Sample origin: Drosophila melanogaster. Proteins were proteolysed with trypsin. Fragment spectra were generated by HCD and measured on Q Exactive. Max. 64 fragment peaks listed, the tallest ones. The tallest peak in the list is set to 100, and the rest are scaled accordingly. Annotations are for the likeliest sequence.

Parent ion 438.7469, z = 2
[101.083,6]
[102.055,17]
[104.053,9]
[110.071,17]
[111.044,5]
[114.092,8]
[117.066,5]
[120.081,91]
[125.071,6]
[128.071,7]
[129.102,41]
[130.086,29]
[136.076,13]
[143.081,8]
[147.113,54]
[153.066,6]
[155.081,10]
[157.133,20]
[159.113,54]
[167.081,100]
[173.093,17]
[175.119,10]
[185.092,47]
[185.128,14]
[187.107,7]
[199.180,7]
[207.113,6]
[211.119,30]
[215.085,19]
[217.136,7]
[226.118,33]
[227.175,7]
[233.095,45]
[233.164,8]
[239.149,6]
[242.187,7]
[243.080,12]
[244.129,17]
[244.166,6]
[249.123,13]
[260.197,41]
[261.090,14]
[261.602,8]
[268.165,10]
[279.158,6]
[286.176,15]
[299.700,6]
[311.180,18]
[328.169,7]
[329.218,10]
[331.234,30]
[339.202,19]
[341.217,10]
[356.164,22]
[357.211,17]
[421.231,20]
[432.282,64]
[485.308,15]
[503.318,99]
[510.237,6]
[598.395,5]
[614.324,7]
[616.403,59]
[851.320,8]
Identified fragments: 102.055 -> a1, 104.053 -> immonium M, 129.102 -> y1-18, 130.086 -> y1-17, 147.113 -> y1, 226.118 -> int(ATA-18), 233.095 -> a2, 242.187 -> y2-18, 243.080 -> b2-18, 244.129 -> int(ATA), 260.197 -> y2, 261.090 -> b2, 268.165 -> int(LAT-18), 286.176 -> int(LAT), 299.700 -> y6-18^2, 331.234 -> y3, 356.164 -> b3-18, 357.211 -> int(LATA), 432.282 -> y4, 485.308 -> y5-18, 503.318 -> y5, 598.395 -> y6-18, 616.403 -> y6
Interpretation: EMLATALK
Confidence: 0.99
Alternative assignments: none
Mods: none
Precursor mass error: +0.7 ppm
Explained intensity: 50%
Cleavages seen: 6 of 7
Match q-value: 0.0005